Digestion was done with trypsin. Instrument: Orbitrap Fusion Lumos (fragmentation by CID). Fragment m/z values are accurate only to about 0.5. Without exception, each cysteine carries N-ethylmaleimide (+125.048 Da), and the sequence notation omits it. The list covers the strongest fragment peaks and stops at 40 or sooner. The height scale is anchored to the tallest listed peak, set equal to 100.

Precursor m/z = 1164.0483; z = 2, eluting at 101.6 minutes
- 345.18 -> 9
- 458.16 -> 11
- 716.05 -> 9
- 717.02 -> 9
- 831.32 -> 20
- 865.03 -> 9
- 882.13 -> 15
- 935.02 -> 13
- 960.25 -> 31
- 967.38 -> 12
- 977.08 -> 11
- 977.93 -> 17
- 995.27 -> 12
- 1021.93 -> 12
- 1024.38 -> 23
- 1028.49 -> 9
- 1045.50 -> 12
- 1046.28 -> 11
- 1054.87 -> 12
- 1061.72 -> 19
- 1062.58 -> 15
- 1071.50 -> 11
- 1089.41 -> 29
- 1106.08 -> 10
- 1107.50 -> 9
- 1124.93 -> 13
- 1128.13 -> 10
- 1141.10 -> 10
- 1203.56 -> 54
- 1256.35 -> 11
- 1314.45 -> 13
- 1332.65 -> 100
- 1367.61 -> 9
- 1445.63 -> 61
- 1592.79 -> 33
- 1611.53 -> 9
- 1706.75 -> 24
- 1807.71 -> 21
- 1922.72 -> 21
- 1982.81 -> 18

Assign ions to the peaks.
345.18 [y3 +VVK]; 458.16 [y4 +I]; 716.05 [y6 +EE]; 831.32 [y7 +D]; 960.25 [y8 +E]; 1089.41 [y9 +E]; 1203.56 [y10 +N]; 1332.65 [y11 +E]; 1445.63 [y12 +I]; 1592.79 [y13 +F]; 1706.75 [y14 +N]; 1807.71 [y15 +T]; 1922.72 [y16 +D]; 1054.87 [y18²⁺ +SV]; 882.13 [b8]; 995.27 [b9 +I]; 1367.61 [b12 +ENE]; 1611.53 [b14 +ED]; 1982.81 [b17 +EEI]; 1071.50 [y9-H2O]; 1314.45 [y11-H2O]; 1107.50 [b10-NH3]; 967.38 [a9]

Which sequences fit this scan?
- AFSVDTNFIENEEDEEIVVK (99%)

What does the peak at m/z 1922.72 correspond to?
Assignment for m/z 1922.72: y16, i.e. the last 16 residues (DTNFIENEEDEEIVVK), charge 1+.